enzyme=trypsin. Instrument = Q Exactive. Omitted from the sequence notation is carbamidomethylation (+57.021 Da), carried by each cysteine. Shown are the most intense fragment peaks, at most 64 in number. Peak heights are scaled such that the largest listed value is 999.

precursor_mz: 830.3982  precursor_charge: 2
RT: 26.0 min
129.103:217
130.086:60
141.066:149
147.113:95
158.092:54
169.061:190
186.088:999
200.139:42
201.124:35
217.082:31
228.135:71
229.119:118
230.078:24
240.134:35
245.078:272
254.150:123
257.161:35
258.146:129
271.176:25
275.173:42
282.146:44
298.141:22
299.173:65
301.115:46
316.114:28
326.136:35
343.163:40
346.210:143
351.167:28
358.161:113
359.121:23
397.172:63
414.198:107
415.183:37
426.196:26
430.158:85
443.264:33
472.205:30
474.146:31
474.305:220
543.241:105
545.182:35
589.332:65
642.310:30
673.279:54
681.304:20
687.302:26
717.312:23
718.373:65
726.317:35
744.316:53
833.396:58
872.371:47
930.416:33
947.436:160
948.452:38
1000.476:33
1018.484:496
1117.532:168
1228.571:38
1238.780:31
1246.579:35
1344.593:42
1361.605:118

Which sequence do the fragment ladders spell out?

Precursor m/z 830.3982, charge 2+, neutral mass 1658.782 Da.

Reading the y ions from the C-terminus, with water plus a proton (19.018) as the start:
y1 147.113: +128.095 = K
y2 275.173: +128.060 = Q
y3 346.210: +71.037 = A
y4 474.305: +128.095 = K
y5 589.332: +115.027 = D
y6 718.373: +129.041 = E
y7 833.396: +115.023 = D
y8 947.436: +114.040 = N
y9 1018.484: +71.048 = A
y10 1117.532: +99.048 = V
y11 1246.579: +129.047 = E
y12 1361.605: +115.026 = D
Last y -> MH+ (whole peptide): 298.18 = a stretch of undetermined residues

b ions read from the N-terminal end; the starting point is a proton (1.007):
b2 186.088: +185.081 = a gap consistent with A + N, or G + Q
b3 299.173: +113.085 = L/I
b4 414.198: +115.025 = D
b5 543.241: +129.043 = E
b6 642.310: +99.069 = V

What the steps support is [185.081]LDEVANDEDKAQK; they leave the rest open. Read L as L or I.

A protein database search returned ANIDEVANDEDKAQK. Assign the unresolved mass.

The gap of 185.081 is AN, calculated 185.080.
Calculated mass 1658.775 Da; observed 1658.782 Da.

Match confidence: 99%
Ion assignments:
y1-H2O	129.103
y1-NH3	130.086
y1	147.113
a2	158.092
b2-NH3	169.061
b2	186.088
int. KA	200.139
int. ID-CO	201.124
int. DE-CO	217.082
int. NI	228.135
int. ID	229.119
int. ND	230.078
int. DE	245.078
y2-H2O	257.161
y2-NH3	258.146
a3	271.176
y2	275.173
b3-NH3	282.146
b3	299.173
int. AND	301.115
int. NID	343.163
y3	346.210
int. IDE	358.161
int. NDE	359.121
b4-NH3	397.172
b4	414.198
int. DEVA	415.183
int. ANDE	430.158
int. NIDE	472.205
int. NDED	474.146
y4	474.305
b5	543.241
y5	589.332
b6	642.310
y12++	681.304
y6	718.373
y7	833.396
y8-NH3	930.416
y8	947.436
y9-H2O	1000.476
y9	1018.484
y10	1117.532
y11-H2O	1228.571
y11	1246.579
y12-NH3	1344.593
y12	1361.605